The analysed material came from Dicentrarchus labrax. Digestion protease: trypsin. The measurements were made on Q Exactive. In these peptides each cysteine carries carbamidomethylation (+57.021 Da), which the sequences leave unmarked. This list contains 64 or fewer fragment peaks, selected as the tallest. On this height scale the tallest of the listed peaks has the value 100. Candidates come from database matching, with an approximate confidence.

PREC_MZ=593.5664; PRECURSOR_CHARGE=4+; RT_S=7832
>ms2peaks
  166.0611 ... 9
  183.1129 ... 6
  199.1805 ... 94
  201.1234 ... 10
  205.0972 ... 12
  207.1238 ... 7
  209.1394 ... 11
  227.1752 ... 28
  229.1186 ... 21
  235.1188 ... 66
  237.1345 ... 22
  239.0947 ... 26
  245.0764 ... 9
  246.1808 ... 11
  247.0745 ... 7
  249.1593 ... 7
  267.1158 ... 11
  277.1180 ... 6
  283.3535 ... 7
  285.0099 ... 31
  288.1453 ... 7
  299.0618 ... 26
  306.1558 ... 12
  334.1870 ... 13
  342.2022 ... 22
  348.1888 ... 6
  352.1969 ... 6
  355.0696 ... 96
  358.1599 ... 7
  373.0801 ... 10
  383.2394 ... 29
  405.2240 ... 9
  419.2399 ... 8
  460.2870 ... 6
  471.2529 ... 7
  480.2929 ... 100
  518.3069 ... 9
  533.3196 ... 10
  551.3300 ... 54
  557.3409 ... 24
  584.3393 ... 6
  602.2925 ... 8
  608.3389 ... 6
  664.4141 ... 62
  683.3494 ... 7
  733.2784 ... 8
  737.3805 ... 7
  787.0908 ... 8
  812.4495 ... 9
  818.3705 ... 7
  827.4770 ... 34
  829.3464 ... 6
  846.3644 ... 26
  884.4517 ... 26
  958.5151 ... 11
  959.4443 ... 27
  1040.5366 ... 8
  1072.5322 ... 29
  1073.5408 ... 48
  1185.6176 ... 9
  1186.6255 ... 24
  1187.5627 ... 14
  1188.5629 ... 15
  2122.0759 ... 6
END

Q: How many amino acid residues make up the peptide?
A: Its length is 20 residues.

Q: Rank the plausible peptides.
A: {"LLDEMKDNLLLDMYLAPHVK": "99%"}

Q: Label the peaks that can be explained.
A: a2 (199.1805), int LD-CO (201.1234), int PH-CO (207.1238), int HV-CO (209.1394), b2 (227.1752), int LD (229.1186), int PH (235.1188), int HV (237.1345), int DE (245.0764), y2 (246.1808), int DM (247.0745), int APH (306.1558), int PHV (334.1870), b3 (342.2022), int LDE (358.1599), y3 (383.2394), int APHV (405.2240), int LAPH (419.2399), int KDNL (471.2529), y4 (480.2929), y5 (551.3300), y6 (664.4141), y7 (827.4770), y8 (958.5151), b8 (959.4443), b9 (1072.5322), y9 (1073.5408), b10 (1185.6176), y10 (1186.6255)
Further peaks fit a co-eluting peptide: FGVFEFLSNK, 2+, precursor 594.31. Ions: b2 (205.0972), y3 (348.1888), y5 (608.3389), y6 (737.3805), y7 (884.4517), y9 (1040.5366)